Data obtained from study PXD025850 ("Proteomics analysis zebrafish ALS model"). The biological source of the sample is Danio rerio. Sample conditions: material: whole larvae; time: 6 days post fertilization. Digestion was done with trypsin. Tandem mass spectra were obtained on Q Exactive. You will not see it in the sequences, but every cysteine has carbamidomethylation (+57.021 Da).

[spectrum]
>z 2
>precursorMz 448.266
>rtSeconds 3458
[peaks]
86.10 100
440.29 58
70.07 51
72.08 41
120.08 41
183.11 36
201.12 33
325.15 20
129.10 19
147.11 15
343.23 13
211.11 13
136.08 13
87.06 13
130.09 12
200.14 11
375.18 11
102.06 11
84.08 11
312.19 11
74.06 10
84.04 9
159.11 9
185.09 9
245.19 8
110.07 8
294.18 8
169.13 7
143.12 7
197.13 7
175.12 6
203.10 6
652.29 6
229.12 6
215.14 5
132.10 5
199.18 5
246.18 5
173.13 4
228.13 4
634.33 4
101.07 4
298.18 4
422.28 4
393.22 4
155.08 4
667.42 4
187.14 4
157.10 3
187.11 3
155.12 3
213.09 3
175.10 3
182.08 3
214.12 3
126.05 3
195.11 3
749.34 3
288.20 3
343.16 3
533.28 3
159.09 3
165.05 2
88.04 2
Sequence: EVNIPPVK
ID confidence: confident, 99%
Could also be: none close
PTMs: none
Monoisotopic mass: 894.5175 Da
Explained intensity: 65%
Bonds covered: 6 of 7
Source protein: Myomesin-2 isoform X1 (myom2b, A0AC58H3X5)
Precursor neutral mass: 894.517 Da
Explained peaks: 86.10 -> imm(L/I), 440.29 -> y4+, 70.07 -> imm(P), 72.08 -> imm(V), 201.12 -> a2+, 325.15 -> b3-H2O+, 129.10 -> y1-H2O+, 147.11 -> y1+, 343.23 -> y3+, 211.11 -> b2-H2O+, 87.06 -> imm(N), 130.09 -> y1-NH3+, 200.14 -> int NI-CO, 102.06 -> a1+, 84.08 -> imm(K-NH3), 84.04 -> imm(E-H2O), 294.18 -> int PPV, 169.13 -> int PV-CO, 197.13 -> int PV, 229.12 -> b2+, 246.18 -> y2+, 228.13 -> int NI, 422.28 -> y4-H2O+, 667.42 -> y6+, 214.12 -> int VN, 195.11 -> int PP, 343.16 -> b3+